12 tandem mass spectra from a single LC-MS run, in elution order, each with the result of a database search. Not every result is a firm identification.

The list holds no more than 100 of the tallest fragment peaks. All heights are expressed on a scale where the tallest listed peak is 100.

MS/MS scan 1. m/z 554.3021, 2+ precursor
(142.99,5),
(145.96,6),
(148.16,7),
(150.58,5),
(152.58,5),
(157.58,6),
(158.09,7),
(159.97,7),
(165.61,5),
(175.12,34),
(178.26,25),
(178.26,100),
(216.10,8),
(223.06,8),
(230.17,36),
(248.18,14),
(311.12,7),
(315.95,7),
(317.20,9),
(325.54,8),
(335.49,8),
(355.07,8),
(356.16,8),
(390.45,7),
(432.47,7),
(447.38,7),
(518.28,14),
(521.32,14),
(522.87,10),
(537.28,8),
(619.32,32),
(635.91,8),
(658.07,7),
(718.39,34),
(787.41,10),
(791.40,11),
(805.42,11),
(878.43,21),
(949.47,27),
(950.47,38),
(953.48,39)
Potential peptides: {"(+229.16)-SSNTVSQR": "85%", "anything else": "15%"}
Ions assigned:
158.09,y1-NH3
175.12,y1
230.17,whole tag
317.20,b1
518.28,b3
619.32,b4
718.39,b5
787.41,b6-H2O
791.40,y7
805.42,b6

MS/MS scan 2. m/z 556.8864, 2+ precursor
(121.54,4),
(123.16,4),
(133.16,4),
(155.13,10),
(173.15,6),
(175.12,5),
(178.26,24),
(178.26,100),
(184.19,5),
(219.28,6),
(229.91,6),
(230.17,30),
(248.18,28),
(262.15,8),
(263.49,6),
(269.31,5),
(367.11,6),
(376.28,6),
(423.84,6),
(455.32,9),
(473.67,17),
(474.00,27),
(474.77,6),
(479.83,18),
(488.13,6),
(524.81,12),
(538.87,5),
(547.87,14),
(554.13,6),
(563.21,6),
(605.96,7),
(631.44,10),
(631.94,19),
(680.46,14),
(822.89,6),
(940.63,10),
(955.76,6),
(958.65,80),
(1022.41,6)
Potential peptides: unknown

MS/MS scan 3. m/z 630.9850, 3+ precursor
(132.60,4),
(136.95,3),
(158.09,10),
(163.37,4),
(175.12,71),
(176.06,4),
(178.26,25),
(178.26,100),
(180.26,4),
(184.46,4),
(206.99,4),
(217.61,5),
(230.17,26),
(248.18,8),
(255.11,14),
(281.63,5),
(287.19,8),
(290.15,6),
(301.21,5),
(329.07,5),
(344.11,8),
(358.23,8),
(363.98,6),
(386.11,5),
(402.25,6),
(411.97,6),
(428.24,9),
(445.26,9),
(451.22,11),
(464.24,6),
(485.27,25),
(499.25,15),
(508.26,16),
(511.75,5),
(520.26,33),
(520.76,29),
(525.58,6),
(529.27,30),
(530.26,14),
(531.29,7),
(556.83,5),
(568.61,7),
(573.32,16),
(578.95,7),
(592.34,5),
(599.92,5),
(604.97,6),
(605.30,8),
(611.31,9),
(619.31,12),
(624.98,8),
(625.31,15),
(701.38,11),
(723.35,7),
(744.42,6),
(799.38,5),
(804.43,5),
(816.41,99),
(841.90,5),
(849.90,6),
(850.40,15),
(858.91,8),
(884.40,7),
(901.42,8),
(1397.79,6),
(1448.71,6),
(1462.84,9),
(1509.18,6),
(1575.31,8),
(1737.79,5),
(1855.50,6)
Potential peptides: {"(+229.16)-GASQQDPNRFDRDR": "95%"}
Ions assigned:
158.09,y1-NH3
175.12,y1
230.17,whole tag
287.19,b1
290.15,y2
358.23,b2
428.24,y3-H2O
445.26,b3
529.27,y8-H2O^2+
573.32,b4
624.98,p-H2O^3+
625.31,p-NH3^3+
701.38,b5
723.35,b11^2+
799.38,b6-NH3
816.41,b6
849.90,b13-H2O^2+
850.40,b13-NH3^2+
858.91,b13^2+

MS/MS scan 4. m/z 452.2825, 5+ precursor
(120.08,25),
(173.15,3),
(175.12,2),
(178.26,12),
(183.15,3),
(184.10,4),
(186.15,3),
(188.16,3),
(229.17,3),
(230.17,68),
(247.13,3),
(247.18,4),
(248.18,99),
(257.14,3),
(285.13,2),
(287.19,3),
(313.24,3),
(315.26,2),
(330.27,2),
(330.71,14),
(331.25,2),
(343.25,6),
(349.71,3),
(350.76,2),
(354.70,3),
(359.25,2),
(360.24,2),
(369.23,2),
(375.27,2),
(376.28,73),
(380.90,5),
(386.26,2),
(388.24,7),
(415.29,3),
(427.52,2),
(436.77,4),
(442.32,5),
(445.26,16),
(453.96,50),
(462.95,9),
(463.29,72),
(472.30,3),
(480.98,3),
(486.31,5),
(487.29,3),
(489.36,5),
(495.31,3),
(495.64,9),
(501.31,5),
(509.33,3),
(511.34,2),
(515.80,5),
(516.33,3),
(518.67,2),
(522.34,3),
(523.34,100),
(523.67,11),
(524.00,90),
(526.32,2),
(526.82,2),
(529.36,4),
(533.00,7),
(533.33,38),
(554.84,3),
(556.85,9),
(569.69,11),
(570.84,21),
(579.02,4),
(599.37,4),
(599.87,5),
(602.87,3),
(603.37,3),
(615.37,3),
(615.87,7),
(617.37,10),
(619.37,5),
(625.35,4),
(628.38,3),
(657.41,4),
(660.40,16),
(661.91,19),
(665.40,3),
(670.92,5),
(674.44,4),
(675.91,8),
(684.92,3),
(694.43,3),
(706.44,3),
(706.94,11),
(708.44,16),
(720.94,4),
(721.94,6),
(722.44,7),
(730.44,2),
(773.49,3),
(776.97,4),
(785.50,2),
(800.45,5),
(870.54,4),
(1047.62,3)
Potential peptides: unknown

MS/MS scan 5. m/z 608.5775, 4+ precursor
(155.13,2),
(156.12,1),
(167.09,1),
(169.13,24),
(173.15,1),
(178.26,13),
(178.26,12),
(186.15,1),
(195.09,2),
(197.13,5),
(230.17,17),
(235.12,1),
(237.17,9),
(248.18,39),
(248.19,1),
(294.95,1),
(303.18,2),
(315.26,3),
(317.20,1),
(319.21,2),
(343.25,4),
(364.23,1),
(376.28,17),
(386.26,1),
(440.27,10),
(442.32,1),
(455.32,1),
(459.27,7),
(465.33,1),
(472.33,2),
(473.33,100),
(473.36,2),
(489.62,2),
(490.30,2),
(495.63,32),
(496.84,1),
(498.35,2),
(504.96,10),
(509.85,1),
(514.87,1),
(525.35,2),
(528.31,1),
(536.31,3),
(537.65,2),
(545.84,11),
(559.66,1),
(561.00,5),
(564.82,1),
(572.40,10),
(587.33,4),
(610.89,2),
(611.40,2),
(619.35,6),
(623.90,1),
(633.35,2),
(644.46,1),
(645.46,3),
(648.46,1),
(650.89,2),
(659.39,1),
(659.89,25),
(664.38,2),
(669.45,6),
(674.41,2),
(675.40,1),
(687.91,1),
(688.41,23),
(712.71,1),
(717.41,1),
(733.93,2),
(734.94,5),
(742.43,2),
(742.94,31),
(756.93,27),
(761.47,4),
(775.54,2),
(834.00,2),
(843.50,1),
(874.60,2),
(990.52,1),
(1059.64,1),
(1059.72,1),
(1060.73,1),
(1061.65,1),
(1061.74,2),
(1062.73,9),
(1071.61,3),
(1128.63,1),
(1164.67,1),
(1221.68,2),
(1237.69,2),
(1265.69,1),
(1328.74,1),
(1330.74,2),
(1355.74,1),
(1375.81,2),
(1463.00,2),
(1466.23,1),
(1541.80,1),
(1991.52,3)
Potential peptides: no reliable match

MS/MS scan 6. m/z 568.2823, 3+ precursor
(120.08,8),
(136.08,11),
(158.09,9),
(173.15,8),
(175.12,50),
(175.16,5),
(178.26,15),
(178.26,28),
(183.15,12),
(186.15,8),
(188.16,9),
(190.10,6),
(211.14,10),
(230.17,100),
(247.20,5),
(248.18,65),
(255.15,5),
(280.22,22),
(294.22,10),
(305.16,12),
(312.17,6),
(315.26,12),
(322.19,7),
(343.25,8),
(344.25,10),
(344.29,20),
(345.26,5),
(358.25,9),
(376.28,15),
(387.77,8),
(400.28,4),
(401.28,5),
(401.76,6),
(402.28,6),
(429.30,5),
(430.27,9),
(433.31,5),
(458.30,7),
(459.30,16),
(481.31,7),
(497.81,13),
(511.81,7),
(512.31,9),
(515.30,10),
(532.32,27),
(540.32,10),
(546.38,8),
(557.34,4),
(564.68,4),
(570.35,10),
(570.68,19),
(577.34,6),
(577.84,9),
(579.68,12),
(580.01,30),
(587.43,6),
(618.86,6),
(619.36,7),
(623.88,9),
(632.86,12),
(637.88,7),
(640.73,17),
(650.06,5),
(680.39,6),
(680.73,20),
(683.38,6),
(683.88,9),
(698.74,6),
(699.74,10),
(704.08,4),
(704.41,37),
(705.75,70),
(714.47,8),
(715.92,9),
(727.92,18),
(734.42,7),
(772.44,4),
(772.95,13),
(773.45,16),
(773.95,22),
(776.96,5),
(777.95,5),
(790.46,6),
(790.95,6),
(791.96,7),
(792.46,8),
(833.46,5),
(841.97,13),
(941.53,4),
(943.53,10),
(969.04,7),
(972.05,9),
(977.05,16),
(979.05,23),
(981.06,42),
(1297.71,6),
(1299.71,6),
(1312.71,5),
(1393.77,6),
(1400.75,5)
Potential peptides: no peptide assigned

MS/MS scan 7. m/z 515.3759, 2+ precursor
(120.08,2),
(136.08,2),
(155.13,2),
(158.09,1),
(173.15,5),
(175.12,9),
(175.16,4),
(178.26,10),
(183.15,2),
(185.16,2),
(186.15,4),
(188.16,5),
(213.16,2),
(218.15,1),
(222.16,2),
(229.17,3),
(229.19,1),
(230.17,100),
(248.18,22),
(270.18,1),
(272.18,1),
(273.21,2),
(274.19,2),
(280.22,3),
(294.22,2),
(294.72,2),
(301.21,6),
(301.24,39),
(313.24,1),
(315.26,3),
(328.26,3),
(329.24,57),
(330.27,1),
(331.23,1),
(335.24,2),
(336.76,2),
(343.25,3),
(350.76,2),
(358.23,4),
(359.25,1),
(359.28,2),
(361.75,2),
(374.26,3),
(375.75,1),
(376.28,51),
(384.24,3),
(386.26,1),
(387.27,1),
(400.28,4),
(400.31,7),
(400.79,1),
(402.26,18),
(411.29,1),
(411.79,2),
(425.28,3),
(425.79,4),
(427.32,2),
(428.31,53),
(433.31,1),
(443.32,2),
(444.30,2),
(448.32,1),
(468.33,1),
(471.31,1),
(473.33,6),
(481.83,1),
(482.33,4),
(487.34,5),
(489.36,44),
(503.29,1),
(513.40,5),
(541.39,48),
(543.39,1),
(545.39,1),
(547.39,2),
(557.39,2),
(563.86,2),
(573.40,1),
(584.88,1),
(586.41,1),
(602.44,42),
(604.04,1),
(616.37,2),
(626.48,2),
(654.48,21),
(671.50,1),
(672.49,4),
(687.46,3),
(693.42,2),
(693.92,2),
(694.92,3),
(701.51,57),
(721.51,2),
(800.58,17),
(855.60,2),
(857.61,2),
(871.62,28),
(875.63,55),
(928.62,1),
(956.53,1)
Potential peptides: no peptide assigned

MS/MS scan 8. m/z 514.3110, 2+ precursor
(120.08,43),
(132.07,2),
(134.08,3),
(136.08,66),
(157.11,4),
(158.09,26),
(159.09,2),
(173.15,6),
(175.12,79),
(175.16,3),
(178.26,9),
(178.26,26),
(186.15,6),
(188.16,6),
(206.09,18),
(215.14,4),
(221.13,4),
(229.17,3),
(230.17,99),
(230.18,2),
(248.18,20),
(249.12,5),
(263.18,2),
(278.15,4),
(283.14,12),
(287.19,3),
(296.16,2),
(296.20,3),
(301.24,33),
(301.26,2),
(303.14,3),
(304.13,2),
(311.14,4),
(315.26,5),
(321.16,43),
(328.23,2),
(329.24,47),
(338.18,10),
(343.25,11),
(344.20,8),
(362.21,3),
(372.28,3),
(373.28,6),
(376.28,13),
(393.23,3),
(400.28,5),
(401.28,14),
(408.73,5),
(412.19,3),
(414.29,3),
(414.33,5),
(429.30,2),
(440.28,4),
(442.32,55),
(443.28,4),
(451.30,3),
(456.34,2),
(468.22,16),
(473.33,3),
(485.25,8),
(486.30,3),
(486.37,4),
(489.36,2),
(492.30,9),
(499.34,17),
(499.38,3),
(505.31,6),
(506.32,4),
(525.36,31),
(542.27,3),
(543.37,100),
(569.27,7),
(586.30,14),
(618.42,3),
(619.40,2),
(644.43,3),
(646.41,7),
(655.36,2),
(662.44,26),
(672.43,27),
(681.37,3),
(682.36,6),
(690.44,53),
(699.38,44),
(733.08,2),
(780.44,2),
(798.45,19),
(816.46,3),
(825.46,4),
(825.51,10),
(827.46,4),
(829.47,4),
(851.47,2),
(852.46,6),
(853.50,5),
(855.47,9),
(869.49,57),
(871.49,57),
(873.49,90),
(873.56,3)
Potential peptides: unknown

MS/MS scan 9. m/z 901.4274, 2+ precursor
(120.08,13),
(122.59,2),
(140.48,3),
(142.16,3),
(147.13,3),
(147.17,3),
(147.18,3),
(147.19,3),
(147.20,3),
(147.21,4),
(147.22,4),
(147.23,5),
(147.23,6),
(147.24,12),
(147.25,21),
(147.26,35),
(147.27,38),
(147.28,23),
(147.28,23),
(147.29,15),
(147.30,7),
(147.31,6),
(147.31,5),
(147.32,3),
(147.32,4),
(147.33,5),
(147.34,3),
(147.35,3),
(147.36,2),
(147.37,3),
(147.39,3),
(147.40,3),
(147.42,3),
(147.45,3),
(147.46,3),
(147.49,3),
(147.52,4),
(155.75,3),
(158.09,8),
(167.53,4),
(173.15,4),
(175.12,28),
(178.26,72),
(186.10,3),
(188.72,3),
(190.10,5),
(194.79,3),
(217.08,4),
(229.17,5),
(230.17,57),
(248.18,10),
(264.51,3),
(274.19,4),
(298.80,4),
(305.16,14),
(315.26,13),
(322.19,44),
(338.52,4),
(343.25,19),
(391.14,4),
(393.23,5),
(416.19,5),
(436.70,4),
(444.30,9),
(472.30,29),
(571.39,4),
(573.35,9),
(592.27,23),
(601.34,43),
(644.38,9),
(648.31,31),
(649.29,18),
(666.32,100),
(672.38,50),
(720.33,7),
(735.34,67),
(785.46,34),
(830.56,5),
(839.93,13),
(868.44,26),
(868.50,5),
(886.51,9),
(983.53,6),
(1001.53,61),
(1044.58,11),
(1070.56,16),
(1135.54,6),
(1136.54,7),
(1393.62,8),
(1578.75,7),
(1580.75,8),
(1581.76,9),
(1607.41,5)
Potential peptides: no peptide assigned

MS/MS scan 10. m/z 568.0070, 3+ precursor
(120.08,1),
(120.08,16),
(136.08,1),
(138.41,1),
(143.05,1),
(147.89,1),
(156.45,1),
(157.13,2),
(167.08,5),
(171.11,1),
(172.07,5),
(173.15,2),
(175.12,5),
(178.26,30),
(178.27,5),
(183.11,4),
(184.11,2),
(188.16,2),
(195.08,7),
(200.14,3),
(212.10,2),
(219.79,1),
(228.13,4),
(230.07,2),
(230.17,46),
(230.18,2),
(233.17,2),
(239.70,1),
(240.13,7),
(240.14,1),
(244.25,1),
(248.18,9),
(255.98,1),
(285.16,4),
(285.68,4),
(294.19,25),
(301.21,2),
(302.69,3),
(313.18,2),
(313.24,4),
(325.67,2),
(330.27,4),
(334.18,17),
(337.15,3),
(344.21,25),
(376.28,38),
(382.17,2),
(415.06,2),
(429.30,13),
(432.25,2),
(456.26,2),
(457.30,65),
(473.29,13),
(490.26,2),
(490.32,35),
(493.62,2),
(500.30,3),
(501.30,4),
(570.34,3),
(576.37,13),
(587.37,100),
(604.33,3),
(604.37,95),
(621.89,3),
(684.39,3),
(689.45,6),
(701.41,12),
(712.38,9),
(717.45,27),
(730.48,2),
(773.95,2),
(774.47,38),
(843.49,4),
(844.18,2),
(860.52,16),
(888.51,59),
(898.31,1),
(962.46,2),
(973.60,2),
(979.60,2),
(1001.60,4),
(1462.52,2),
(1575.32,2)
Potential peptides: none found

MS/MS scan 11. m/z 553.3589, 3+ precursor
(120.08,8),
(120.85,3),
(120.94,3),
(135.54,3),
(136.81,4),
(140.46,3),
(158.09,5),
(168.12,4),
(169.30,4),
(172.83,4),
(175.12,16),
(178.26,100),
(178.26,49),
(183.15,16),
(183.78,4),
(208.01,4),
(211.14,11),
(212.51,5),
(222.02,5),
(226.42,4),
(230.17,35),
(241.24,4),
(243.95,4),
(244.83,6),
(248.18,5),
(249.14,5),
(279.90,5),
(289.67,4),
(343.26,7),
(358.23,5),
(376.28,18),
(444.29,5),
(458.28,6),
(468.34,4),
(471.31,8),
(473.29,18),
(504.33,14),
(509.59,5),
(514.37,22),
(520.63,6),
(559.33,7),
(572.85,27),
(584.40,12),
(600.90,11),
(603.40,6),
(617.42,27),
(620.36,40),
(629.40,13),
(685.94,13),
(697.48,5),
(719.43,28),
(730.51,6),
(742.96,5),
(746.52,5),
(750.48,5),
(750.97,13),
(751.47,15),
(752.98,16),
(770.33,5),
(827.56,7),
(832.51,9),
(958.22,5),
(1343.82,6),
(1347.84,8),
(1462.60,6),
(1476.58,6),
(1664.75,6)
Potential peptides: {"(+229.16)-IDTLK(+229.16)DLLLR": "95%"}
Ions assigned:
158.09,y1-NH3
175.12,y1
230.17,whole tag
343.26,b1
458.28,b2
514.37,y4
559.33,b3
572.85,b6^2+
600.90,y8^2+
629.40,y5
685.94,b8^2+
Another precursor seems to contribute: (+229.16)-TAAFVLPILQK(+229.16)/3 at m/z 553.69, with y1 376.28, b3 473.29, y2 504.33, y3 617.42, b4 620.36, b5 719.43, y4 730.51, y5 827.56, b6 832.51

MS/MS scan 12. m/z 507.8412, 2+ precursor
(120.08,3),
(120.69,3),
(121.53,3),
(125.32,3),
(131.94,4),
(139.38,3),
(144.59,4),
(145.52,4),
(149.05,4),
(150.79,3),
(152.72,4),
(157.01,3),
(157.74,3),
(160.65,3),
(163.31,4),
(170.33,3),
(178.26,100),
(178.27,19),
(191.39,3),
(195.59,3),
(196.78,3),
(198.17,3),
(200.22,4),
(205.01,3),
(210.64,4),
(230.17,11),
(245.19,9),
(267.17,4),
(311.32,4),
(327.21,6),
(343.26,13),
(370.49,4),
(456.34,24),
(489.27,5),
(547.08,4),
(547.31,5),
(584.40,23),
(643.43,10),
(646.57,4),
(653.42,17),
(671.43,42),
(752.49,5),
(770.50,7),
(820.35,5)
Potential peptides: {"(+229.16)-LLQSVII": "70%", "anything else": "30%"}
Ions assigned:
230.17,whole tag
245.19,y2
343.26,b1
456.34,b2
584.40,b3
643.43,a4
653.42,b4-H2O
671.43,b4
752.49,b5-H2O
770.50,b5

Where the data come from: Source organism: Cricetulus griseus. The sample: tmt channels: CHO-K1-IgG cells, CHL-YN-IgG cells, lung tissue (triplicates); fraction: 23. The proteins had been digested by trypsin. Instrument: Orbitrap Fusion Lumos; fragmentation: HCD.